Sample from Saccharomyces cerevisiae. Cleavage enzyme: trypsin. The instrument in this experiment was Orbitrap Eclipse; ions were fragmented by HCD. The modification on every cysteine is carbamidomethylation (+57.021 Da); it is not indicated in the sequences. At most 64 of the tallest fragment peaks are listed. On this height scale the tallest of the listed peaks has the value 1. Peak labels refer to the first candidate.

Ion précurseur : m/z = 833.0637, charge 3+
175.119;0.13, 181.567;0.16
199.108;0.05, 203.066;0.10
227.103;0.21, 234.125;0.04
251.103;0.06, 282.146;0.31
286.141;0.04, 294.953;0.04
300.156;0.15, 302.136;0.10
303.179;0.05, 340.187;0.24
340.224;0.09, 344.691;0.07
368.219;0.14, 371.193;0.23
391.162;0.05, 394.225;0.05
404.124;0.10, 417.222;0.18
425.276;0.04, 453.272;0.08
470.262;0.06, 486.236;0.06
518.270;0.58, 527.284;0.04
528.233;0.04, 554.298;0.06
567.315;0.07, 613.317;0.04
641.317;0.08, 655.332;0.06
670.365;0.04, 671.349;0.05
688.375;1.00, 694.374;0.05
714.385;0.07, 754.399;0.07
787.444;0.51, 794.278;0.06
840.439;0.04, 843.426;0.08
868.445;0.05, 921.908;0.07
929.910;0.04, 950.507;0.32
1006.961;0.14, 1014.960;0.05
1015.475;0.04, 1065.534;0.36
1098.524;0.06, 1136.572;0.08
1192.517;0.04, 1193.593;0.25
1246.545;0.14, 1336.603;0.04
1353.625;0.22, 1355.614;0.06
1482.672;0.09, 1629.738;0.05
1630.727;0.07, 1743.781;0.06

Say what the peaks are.
175.12 y1, 303.18 y2, 417.22 y3, 518.27 y4, 688.38 y5, 344.69 y5++, 787.44 y6, 394.23 y6++, 950.51 y7, 1065.53 y8, 1136.57 y9, 1193.59 y10, 1353.63 y11, 1482.67 y12, 1629.74 y13, 1743.78 y14, 1098.52 y18++, 203.07 b2, 302.14 b3, 528.23 b5, 641.32 b6, 754.40 b7, 868.45 b8, 670.37 y5-H2O, 671.35 y5-NH3, 1336.60 y11-NH3, 613.32 a6, 199.11 internal PE-CO, 227.10 internal PE, 340.19 internal PEL, 391.16 internal NFE, 404.12 internal CGAD, 453.27 internal PELL, 470.26 internal ELLN, 567.32 internal PELLN, 714.39 internal PELLNF

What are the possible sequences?
SDVPELLNFECGADYVK[Acetyl]TNQR, confident, 99%

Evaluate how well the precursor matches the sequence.
Taking 833.0603 as the calculated m/z, the error equals +4.1 ppm.

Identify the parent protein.
Phosphoacetylglucosamine mutase (PCM1, P38628), residues 260 to 280.

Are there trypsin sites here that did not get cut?
No site was missed.

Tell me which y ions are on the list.
y1, y2, y3, y4, y5, y6, y7, y8, y9, y10, y11, y12, y13, y14 and y18.